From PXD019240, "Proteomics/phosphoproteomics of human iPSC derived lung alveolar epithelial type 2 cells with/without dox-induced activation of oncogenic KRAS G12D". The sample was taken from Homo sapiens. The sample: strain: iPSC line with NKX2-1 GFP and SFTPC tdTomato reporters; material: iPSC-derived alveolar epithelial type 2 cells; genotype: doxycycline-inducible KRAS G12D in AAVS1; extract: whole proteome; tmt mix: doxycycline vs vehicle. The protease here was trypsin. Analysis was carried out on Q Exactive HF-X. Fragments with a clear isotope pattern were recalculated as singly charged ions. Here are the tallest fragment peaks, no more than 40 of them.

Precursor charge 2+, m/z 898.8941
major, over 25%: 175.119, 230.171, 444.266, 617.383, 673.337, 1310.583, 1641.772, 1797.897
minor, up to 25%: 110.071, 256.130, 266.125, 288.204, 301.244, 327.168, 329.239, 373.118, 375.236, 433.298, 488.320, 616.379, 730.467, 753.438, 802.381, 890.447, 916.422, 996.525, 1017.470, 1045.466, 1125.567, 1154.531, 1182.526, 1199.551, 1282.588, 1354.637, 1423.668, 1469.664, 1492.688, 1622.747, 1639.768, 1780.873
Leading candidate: C[Carbamidomethyl]PDGSTC[Carbamidomethyl]C[Carbamidomethyl]ELPSGK[TMT6plex]
Confidence in the match: very likely
Lower-ranked matches: none
Mods: carbamidomethylation on C1, carbamidomethylation on C7, carbamidomethylation on C8 and a TMT 6/10/11-plex tag on K14
Formula: C68[13C]4H118N19[15N]O27S3
Calculated monoisotopic mass: 1795.7742 Da
Precursor mass error: -0.3 ppm
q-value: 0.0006
Organism: Homo sapiens
Observed mass: 1795.774 Da
Residues whose order the peaks leave open: C1-D3, G4-E9, P11-S12, G13-K14
Fragment annotation:
- 433.298: y2
- 617.383: y4
- 730.467: y5
- 373.118: b3
- 230.171: intact tag